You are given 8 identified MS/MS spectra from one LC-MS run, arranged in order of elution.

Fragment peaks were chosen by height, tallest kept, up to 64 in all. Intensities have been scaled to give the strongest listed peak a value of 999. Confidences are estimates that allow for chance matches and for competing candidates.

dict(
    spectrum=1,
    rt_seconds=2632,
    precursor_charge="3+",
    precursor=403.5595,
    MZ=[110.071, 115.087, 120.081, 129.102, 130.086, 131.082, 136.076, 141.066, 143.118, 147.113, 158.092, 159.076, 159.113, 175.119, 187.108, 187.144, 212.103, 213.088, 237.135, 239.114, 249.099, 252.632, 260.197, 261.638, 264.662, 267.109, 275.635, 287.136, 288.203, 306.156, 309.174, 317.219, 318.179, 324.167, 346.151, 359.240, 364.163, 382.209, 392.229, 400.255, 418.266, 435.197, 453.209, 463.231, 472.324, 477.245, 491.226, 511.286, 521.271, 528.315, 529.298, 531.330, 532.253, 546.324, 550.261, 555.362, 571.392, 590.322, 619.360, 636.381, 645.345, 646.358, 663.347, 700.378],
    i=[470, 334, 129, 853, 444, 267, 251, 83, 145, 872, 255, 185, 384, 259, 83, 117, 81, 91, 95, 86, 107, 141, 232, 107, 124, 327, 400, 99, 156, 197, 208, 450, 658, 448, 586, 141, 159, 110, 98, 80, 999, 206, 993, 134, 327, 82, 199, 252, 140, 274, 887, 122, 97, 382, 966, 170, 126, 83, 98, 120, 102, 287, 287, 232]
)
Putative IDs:
- SVHEPLQTGLK (0.99)
Calculated mass: 1207.6561 Da
Order taken from the database: S1-V2
Fragment assignments:
147.113	y1
260.197	y2
317.219	y3
159.113	y3++
418.266	y4
546.324	y5
187.108	b2
324.167	b3
453.209	b4
550.261	b5
275.635	b5++
663.347	b6
129.102	y1-H2O
130.086	y1-NH3
400.255	y4-H2O
528.315	y5-H2O
529.298	y5-NH3
264.662	y5-H2O++
306.156	b3-H2O
435.197	b4-H2O
532.253	b5-H2O
131.082	int TG-CO
141.066	int TG-H2O
159.076	int TG
237.135	int VH
239.114	int HE-CO
249.099	int HE-H2O
267.109	int HE
287.136	int QTG
346.151	int HEP-H2O
364.163	int HEP
463.231	int VHEP
477.245	int HEPL
110.071	imm H

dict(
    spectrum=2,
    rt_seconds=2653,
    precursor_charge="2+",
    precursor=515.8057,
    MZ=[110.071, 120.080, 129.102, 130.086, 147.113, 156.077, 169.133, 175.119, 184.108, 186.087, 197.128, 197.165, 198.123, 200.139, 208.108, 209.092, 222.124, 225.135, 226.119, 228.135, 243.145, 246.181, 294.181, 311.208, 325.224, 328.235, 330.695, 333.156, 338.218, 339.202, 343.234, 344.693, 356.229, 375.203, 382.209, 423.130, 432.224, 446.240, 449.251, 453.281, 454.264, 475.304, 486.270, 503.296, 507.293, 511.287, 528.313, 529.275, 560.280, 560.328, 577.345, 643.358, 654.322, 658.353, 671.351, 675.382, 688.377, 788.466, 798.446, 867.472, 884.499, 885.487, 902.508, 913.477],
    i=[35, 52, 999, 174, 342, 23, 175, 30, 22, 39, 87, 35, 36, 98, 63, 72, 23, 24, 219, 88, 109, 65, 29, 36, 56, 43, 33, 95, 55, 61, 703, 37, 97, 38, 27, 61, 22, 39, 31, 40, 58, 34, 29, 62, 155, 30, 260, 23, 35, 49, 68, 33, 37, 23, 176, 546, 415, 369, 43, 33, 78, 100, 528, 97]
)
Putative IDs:
- KNIFGQPVK (0.99)
Calculated mass: 1029.5971 Da
Taxon: Dehalobacter restrictus
Order taken from the database: G5-Q6
Fragment assignments:
147.113	y1
246.181	y2
343.234	y3
528.313	y5
675.382	y6
788.466	y7
902.508	y8
243.145	b2
356.229	b3
503.296	b4
688.377	b6
344.693	b6++
884.499	b8
129.102	y1-H2O
130.086	y1-NH3
325.224	y3-H2O
453.281	y4-H2O
454.264	y4-NH3
511.287	y5-NH3
658.353	y6-NH3
885.487	y8-NH3
225.135	b2-H2O
226.119	b2-NH3
338.218	b3-H2O
339.202	b3-NH3
486.270	b4-NH3
671.351	b6-NH3
867.472	b8-NH3
328.235	a3
475.304	a4
507.293	parent-NH3++
169.133	int PV-CO
186.087	int GQ
197.128	int PV
200.139	int NI-CO
228.135	int NI
333.156	int FGQ
375.203	int NIF
382.209	int GQPV
432.224	int NIFG
446.240	int IFGQ
120.080	imm F

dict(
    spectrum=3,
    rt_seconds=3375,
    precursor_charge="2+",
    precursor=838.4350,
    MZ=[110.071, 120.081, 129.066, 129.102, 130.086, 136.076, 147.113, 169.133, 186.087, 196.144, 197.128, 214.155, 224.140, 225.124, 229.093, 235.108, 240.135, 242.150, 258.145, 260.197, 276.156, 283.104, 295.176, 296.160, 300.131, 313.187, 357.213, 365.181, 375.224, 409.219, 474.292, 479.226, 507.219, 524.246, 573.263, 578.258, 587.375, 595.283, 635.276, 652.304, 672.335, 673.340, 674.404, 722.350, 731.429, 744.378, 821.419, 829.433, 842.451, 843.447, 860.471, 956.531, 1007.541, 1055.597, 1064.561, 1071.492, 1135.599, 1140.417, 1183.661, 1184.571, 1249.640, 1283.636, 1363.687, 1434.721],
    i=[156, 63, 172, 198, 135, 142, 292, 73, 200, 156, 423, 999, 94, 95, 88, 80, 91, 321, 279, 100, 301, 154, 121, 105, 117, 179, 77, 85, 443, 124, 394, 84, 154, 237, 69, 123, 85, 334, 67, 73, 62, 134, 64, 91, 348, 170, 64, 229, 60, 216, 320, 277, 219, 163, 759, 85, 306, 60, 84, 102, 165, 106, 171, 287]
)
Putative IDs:
- QIANNAGFEGSIVVEK (0.99)
Calculated mass: 1674.8577 Da
Order taken from the database: Q1-I2
Fragment assignments:
147.113	y1
276.156	y2
375.224	y3
474.292	y4
587.375	y5
674.404	y6
731.429	y7
860.471	y8
1007.541	y9
1064.561	y10
1135.599	y11
1249.640	y12
1363.687	y13
1434.721	y14
242.150	b2
313.187	b3
129.102	y1-H2O
130.086	y1-NH3
258.145	y2-H2O
357.213	y3-H2O
843.447	y8-NH3
673.340	y13-H2O++
224.140	b2-H2O
225.124	b2-NH3
295.176	b3-H2O
296.160	b3-NH3
409.219	b4-H2O
524.246	b5-NH3
595.283	b6-NH3
652.304	b7-NH3
1071.492	b11-H2O
1184.571	b12-H2O
1283.636	b13-H2O
214.155	a2
829.433	parent-H2O++
129.066	int AG
186.087	int AN
229.093	int NN
300.131	int ANN
120.081	imm F

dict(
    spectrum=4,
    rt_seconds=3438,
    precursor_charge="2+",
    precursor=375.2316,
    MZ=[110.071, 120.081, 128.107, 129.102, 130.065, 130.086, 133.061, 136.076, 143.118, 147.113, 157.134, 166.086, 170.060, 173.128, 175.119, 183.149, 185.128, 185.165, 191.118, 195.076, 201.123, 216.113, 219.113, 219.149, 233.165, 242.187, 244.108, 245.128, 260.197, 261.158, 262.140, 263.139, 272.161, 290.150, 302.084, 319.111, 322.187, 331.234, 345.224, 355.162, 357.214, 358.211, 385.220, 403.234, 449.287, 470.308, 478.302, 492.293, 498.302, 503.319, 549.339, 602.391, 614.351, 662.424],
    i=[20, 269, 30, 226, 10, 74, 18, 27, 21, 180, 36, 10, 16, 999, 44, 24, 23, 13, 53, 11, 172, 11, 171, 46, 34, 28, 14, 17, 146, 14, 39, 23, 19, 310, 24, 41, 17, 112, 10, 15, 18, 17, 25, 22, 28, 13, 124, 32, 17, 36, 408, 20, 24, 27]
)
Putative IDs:
- SLAFALK (0.99)
Calculated mass: 748.4483 Da
Order taken from the database: none
Fragment assignments:
147.113	y1
260.197	y2
331.234	y3
478.302	y4
549.339	y5
662.424	y6
201.123	b2
272.161	b3
129.102	y1-H2O
130.086	y1-NH3
242.187	y2-H2O
173.128	a2
157.134	int LA-CO
185.128	int LA
191.118	int AF-CO
219.113	int AF
290.150	int AFA
403.234	int LAFA
120.081	imm F

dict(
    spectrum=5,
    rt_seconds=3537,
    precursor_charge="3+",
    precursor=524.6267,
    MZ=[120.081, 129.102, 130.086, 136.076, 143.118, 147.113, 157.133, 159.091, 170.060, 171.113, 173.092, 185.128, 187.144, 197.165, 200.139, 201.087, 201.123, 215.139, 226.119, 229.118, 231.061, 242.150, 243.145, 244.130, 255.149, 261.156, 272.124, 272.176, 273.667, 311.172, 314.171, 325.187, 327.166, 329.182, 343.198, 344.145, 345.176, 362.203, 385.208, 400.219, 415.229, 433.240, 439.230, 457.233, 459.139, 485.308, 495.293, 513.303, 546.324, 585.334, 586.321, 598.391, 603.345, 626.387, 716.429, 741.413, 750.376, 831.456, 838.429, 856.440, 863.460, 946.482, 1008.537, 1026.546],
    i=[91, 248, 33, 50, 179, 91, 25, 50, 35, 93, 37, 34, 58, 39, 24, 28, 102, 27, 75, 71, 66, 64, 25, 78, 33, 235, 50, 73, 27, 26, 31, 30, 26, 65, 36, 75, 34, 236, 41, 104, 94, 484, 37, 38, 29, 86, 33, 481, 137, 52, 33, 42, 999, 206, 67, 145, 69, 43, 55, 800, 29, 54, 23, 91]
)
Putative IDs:
- KAEALLDDIGIATNK (0.99)
Calculated mass: 1570.8566 Da
Order taken from the database: K1-A2
Fragment assignments:
147.113	y1
261.156	y2
362.203	y3
433.240	y4
546.324	y5
273.667	y5++
603.345	y6
716.429	y7
831.456	y8
946.482	y9
200.139	b2
329.182	b3
400.219	b4
513.303	b5
626.387	b6
741.413	b7
856.440	b8
1026.546	b10
129.102	y1-H2O
130.086	y1-NH3
243.145	y2-H2O
244.130	y2-NH3
345.176	y3-NH3
173.092	y3-NH3++
415.229	y4-H2O
585.334	y6-H2O
586.321	y6-NH3
311.172	b3-H2O
495.293	b5-H2O
838.429	b8-H2O
1008.537	b10-H2O
485.308	a5
598.391	a6
143.118	int IG-CO
157.133	int AL-CO
171.113	int IG
185.128	int AL
201.087	int AE
201.123	int LD-CO
229.118	int LD
231.061	int DD
242.150	int GIA
272.124	int AEA
314.171	int EAL
343.198	int GIAT
344.145	int LDD
385.208	int AEAL

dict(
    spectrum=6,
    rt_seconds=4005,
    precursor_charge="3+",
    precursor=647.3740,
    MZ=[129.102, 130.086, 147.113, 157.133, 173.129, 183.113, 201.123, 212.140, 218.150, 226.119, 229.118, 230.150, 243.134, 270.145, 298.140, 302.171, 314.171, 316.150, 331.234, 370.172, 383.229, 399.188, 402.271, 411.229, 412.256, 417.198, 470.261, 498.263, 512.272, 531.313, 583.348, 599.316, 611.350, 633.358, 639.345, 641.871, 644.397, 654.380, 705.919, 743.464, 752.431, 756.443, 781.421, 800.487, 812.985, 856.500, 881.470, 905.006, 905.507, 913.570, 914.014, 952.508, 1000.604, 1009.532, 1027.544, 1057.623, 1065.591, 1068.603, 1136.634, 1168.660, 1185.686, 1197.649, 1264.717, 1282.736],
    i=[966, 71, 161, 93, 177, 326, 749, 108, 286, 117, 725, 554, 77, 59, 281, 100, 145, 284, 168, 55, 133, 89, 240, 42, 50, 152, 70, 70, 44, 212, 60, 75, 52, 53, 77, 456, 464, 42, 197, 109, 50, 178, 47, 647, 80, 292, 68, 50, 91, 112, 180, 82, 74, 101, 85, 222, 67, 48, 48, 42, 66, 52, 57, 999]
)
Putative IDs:
- LDSLTKPQGSLGVLEALAK (0.99)
Calculated mass: 1939.0990 Da
Order taken from the database: none
Fragment assignments:
147.113	y1
218.150	y2
331.234	y3
402.271	y4
531.313	y5
644.397	y6
743.464	y7
800.487	y8
913.570	y9
1000.604	y10
1057.623	y11
1185.686	y12
1282.736	y13
641.871	y13++
705.919	y14++
756.443	y15++
812.985	y16++
856.500	y17++
914.014	y18++
229.118	b2
316.150	b3
1027.544	b10
1197.649	b12
129.102	y1-H2O
130.086	y1-NH3
1168.660	y12-NH3
1264.717	y13-H2O
633.358	y13-NH3++
905.006	y18-H2O++
905.507	y18-NH3++
298.140	b3-H2O
512.272	b5-H2O
1009.532	b10-H2O
201.123	a2
212.140	int TK-H2O
226.119	int PQ
230.150	int TK
243.134	int LE
302.171	int SLT
314.171	int LEA
370.172	int PQGS
417.198	int DSLT

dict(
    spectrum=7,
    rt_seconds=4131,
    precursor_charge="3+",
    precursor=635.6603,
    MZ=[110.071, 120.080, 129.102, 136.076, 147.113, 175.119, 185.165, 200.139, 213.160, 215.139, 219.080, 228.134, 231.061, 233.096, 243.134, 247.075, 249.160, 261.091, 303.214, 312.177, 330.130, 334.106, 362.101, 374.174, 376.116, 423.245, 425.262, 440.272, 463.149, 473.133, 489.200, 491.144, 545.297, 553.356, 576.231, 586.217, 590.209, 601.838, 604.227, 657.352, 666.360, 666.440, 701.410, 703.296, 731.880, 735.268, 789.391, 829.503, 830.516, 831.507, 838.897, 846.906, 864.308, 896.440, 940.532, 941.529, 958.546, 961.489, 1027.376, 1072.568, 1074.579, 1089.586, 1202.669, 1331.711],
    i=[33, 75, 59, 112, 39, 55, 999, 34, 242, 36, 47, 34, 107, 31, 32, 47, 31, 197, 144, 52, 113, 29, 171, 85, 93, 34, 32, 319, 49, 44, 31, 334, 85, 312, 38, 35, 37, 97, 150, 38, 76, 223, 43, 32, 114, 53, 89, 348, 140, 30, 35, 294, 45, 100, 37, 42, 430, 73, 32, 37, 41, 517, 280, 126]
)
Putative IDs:
- IVDDMELMEYLIHRK (0.99)
Calculated mass: 1903.9536 Da
Order taken from the database: none
Fragment assignments:
147.113	y1
303.214	y2
440.272	y3
553.356	y4
666.440	y5
829.503	y6
958.546	y7
1089.586	y8
545.297	y8++
1202.669	y9
601.838	y9++
1331.711	y10
666.360	y10++
731.880	y11++
789.391	y12++
846.906	y13++
896.440	y14++
213.160	b2
703.296	b6
129.102	y1-H2O
423.245	y3-NH3
940.532	y7-H2O
1072.568	y8-NH3
657.352	y10-H2O++
185.165	a2
215.139	int EL-CO
219.080	int DM-CO
231.061	int DD
233.096	int ME-CO
243.134	int EL
247.075	int DM
261.091	int ME
330.130	int VDD
362.101	int DDM
374.174	int MEL
376.116	int DME
489.200	int DMEL
491.144	int DDME
110.071	imm H
136.076	imm Y
941.529	y7-H2O M+1

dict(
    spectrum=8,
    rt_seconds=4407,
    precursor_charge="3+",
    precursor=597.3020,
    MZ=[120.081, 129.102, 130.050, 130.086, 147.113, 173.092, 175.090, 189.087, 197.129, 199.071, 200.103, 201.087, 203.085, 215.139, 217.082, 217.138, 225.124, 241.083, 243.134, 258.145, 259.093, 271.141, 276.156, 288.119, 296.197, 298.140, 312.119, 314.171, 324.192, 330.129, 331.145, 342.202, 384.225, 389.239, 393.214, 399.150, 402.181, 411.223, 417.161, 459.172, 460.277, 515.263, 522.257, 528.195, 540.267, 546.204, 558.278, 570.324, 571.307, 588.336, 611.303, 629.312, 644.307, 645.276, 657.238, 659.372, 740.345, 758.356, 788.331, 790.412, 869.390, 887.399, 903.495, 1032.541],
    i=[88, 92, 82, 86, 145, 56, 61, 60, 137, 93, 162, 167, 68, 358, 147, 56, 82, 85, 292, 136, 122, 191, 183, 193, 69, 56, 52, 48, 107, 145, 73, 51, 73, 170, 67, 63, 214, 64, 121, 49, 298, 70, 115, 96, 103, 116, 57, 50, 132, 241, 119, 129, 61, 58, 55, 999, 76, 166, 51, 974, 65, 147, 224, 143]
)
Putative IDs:
- ELVSEAEEIMAQAIEK (0.99)
Calculated mass: 1788.8815 Da
Order taken from the database: E1-L2, S4-E5
Fragment assignments:
147.113	y1
276.156	y2
389.239	y3
460.277	y4
588.336	y5
659.372	y6
790.412	y7
903.495	y8
1032.541	y9
243.134	b2
342.202	b3
558.278	b5
629.312	b6
758.356	b7
887.399	b8
129.102	y1-H2O
130.086	y1-NH3
258.145	y2-H2O
570.324	y5-H2O
571.307	y5-NH3
225.124	b2-H2O
324.192	b3-H2O
411.223	b4-H2O
540.267	b5-H2O
611.303	b6-H2O
740.345	b7-H2O
869.390	b8-H2O
215.139	a2
173.092	int EA-CO
175.090	int MA-CO
189.087	int SE-CO
199.071	int SE-H2O
200.103	int AQ
201.087	int EA
203.085	int MA
217.082	int SE
241.083	int EE-H2O
259.093	int EE
271.141	int AQA
288.119	int SEA
312.119	int EAE-H2O
314.171	int AIE
330.129	int EAE
331.145	int MAQ
384.225	int AQAI
402.181	int MAQA
417.161	int SEAE
459.172	int EAEE

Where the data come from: Digestion: trypsin. Instrument and fragmentation method: Orbitrap Exploris 480, HCD.